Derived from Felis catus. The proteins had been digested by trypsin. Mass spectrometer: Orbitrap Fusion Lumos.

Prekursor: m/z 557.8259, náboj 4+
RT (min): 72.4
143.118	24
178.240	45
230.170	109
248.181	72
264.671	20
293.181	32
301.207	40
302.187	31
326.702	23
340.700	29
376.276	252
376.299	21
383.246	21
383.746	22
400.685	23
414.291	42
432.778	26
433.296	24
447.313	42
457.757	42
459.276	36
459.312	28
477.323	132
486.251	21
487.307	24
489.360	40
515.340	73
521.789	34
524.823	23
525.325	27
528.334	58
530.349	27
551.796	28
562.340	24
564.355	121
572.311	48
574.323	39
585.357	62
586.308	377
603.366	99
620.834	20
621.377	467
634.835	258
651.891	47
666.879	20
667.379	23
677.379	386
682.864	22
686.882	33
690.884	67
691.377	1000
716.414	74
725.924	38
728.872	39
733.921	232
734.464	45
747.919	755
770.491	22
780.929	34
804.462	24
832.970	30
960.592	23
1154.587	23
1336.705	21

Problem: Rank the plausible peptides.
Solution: [+229.1629]-ALC[+57.0215]PSRQEPLLIGSTK[+229.1629]
Confidence: very high, 99%

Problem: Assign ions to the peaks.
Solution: 230.170 intact tag, 301.207 b1, 302.187 y4-H2O^2, 376.276 y1, 414.291 b2, 457.757 b6^2, 459.312 y2-H2O, 477.323 y2, 521.789 b7^2, 564.355 y3, 574.323 b3, 585.357 y9-NH3^2, 586.308 b8^2, 603.366 y4-H2O, 621.377 y4, 634.835 b9^2, 682.864 b10-NH3^2, 691.377 b10^2, 734.464 y5, 747.919 b11^2, 804.462 b12^2, 832.970 b13^2, 1154.587 b8-NH3

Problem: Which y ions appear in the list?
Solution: y1, y2, y3, y4 and y5.

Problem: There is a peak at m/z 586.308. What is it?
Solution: Ion: b8^2. m/z: 586.308. Corresponds to the first 8 residues (ALCPSRQE), charge 2+.